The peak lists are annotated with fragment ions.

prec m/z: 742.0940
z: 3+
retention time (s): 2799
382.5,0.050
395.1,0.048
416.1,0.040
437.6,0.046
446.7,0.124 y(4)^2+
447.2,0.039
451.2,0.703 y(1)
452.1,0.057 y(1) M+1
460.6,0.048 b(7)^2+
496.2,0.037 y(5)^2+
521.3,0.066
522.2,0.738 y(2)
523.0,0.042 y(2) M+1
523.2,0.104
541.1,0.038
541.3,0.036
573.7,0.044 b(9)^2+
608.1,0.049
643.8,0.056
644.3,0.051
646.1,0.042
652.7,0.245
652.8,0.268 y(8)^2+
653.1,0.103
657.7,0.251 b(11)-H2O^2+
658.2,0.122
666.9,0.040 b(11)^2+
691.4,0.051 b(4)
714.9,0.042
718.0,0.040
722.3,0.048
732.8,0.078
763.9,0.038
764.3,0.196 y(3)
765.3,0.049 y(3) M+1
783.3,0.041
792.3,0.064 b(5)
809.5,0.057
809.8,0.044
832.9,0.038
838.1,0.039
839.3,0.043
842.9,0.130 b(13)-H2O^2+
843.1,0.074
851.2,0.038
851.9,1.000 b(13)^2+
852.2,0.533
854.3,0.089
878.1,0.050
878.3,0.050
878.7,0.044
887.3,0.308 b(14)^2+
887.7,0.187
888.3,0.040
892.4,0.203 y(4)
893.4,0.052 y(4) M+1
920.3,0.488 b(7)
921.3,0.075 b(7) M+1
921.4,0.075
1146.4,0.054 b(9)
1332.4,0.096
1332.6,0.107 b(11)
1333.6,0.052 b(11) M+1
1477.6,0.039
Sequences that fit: {"[TMTpro]-SVSLTGAPESVQK[Glutaryl]AK[TMTpro]": "90%"}
Mods: a TMTpro tag on the N-terminus, glutarylation on K13 and a TMTpro tag on K15
Calculated mass: 2223.2608 Da
Mass error: -0.3 ppm
Cleavages seen: 9 of 14
From protein: Far upstream element-binding protein 2 (KHSRP, Q92945)
Organism: Homo sapiens
Observed mass: 2223.260 Da

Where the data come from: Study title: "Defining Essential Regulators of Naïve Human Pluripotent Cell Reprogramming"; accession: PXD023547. The sample originates from Homo sapiens. Dual cross-linking (DSG, formaldehyde), feeder depletion, nuclear chromatin sonication, anti-PCGF3+5 immunoprecipitation, on-bead trypsin digestion, TMT 16-plex labelling (qPLEX-RIME), Orbitrap Fusion Lumos LC-MS/MS; processed in Proteome Discoverer. Conditions of this sample: material: pluripotent stem cell chromatin; extract: anti-PCGF3+5 chromatin immunoprecipitation (RIME). Digestion of the proteins employed trypsin. How were the spectra acquired? On Orbitrap Fusion Lumos, using CID. Fragments were measured at unit resolution, so match them within 0.5 m/z.